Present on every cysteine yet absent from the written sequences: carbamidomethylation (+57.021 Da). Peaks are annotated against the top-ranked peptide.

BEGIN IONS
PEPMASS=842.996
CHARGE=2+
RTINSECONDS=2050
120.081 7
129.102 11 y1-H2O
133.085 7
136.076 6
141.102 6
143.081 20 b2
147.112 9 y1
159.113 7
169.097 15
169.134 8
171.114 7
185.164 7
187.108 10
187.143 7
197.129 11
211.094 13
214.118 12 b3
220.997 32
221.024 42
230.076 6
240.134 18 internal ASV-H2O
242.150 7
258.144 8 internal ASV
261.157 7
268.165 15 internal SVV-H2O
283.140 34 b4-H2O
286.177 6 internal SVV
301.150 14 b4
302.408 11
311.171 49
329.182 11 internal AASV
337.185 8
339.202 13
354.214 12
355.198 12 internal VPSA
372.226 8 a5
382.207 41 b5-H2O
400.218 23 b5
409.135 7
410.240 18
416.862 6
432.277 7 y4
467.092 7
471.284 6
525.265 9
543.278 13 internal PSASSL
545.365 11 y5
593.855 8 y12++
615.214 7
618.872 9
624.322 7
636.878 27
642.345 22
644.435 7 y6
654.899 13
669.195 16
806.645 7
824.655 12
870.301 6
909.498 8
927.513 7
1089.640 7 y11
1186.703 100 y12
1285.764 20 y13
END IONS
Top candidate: AAASVVPSASSLVITALK [99%]
Mods: none | Chemical formula: C75H133N19O24 | Bonds covered: 10 of 17 | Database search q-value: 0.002 | From protein: Large ribosomal subunit protein uL11A (RPL12A, P0CX53) | Location: 69-86 | Species: Saccharomyces cerevisiae | Precursor neutral mass: 1683.977 Da | Peptide ends: one end was not made by the enzyme | Residues whose order the peaks leave open: S8-L12, T15-L17

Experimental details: Derived from Saccharomyces cerevisiae. The study asks whether Plasmodium falciparum NEDD8 is a functional NEDD8 that conjugates to cullins. HA-tagged PfNEDD8 or yeast Rub1 was expressed in a Saccharomyces cerevisiae rub1 deletion strain, and anti-HA immunoprecipitates were analysed by mass spectrometry in three independent experiments. Immunoprecipitates from the wild type strain served as the negative control. Conditions of this sample: strain: BY4741; material: anti-HA immunoprecipitate of cell lysate; genotype: wild type; treatment: anti-HA immunoprecipitation; medium: YPD; extract: in-gel tryptic digest. Digestion: trypsin. Setup: Q Exactive HF, HCD.